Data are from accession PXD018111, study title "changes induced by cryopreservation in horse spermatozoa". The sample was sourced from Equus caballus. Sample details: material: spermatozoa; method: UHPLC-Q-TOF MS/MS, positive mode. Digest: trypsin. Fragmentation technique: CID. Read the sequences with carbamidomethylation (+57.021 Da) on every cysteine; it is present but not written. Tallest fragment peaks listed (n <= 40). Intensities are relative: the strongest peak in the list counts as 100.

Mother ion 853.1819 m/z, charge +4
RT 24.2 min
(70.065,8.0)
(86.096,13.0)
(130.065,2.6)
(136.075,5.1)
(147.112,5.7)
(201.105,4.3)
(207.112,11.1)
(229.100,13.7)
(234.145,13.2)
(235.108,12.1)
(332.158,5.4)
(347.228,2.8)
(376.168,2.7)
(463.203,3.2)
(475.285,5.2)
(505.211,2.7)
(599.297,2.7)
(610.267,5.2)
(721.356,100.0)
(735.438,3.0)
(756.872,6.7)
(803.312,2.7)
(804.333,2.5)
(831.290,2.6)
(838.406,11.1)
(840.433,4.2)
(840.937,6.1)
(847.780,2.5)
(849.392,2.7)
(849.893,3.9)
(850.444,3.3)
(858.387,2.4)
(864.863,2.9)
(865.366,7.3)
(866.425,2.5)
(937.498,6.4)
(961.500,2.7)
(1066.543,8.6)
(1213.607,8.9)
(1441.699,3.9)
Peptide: KHSLPDLQYDYGALEPYINAQIMQLHHSK
Certainty: 0.60
Other contenders: none
Peak assignments: immonium P (70.065) | immonium L/I (86.096) | immonium Y (136.075) | y(1) (147.112) | y(2) (234.145) | b(10)^2 (599.297) | y(14)^2 (840.433) | y(14)^2 isotope (840.937) | y(16)^2 (961.500)